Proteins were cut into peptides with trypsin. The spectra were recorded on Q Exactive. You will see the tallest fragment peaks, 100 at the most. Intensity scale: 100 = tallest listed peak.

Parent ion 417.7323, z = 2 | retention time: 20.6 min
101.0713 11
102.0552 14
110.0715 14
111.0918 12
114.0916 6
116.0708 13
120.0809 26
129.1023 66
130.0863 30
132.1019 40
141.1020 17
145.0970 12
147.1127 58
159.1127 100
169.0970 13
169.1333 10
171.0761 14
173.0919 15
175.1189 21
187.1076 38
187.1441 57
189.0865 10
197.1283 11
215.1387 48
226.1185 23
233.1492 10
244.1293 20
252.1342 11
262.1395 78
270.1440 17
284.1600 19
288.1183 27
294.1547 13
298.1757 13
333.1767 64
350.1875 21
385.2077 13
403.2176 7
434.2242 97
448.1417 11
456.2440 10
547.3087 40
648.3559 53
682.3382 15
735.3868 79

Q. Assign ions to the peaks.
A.
147.1127,y1 +K
262.1395,y2 +D
333.1767,y3 +A
434.2242,y4 +T
547.3087,y5 +L
648.3559,y6 +T
735.3868,y7 +S
187.1076,b2 +VS
129.1023,y1-18
130.0863,y1-17
244.1293,y2-18
169.0970,b2-18
270.1440,b3-18
159.1127,a2
145.0970,internal TA-28
171.0761,internal ST-18
173.0919,internal TA
187.1441,internal TL-28
189.0865,internal ST
197.1283,internal TL-18
215.1387,internal TL
288.1183,internal TAD
403.2176,internal STLT

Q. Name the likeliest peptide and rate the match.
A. VSTLTADK
Assignment confidence: almost certain, 99%
Other contenders: -

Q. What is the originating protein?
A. Tfp pilus assembly protein PilN-like (Synpcc7942_2452, Q31KD7), residues 62 to 69 (shared; other genes: 1).

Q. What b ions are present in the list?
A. b2.

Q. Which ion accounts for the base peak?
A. The m/z 159.1127 peak is a2, meaning the first 2 residues (VS), charge 1+, minus CO.

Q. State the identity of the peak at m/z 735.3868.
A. Peak m/z 735.3868 -> y7: the last 7 residues (STLTADK), charge 1+.